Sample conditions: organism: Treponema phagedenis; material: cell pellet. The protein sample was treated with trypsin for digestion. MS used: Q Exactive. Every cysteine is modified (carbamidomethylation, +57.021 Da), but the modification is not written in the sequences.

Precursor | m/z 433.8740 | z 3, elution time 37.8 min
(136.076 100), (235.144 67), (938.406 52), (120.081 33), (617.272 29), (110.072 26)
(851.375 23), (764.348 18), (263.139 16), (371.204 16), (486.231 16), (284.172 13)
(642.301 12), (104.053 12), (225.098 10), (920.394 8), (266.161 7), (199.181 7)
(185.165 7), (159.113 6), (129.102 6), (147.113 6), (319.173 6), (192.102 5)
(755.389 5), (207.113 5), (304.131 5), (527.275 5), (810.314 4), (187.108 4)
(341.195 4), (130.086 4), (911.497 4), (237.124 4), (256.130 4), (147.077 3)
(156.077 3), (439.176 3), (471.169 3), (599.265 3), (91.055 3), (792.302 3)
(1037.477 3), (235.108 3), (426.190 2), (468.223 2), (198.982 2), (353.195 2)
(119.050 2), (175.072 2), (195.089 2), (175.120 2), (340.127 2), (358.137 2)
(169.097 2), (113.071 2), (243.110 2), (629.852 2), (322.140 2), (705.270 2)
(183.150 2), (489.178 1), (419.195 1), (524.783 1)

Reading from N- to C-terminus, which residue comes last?
Residue: lysine (K).

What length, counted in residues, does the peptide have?
A total of 11 residues.

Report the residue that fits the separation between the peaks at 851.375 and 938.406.
The spacing comes out at 87.031. That corresponds to serine (S), residue mass 87.032.

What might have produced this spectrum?
VYVSSFMDSHK
Estimated confidence: 0.99
Runners-up: none in contention

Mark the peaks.
147.113: y_1; 284.172: y_2; 371.204: y_3; 486.231: y_4; 617.272: y_5; 764.348: y_6; 851.375: y_7; 426.190: y_7^2; 938.406: y_8; 1037.477: y_9; 263.139: b_2; 129.102: y_1-H2O; 130.086: y_1-NH3; 266.161: y_2-H2O; 353.195: y_3-H2O; 468.223: y_4-H2O; 235.108: y_4-NH3^2; 599.265: y_5-H2O; 920.394: y_8-H2O; 235.144: a_2; 147.077: int(SS-CO); 159.113: int(VS-CO); 169.097: int(VS-H2O); 175.072: int(SS); 187.108: int(VS); 225.098: int(SH); 304.131: int(SSF-H2O); 322.140: int(SSF); 340.127: int(DSH); 471.169: int(MDSH); 104.053: M immonium; 110.072: H immonium; 120.081: F immonium; 136.076: Y immonium

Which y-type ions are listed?
y1, y2, y3, y4, y5, y6, y7, y8 and y9.

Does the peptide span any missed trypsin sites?
Zero missed sites.

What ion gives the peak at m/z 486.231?
The ion at m/z 486.231 is y_4, corresponding to the last 4 residues (DSHK), charge 1+.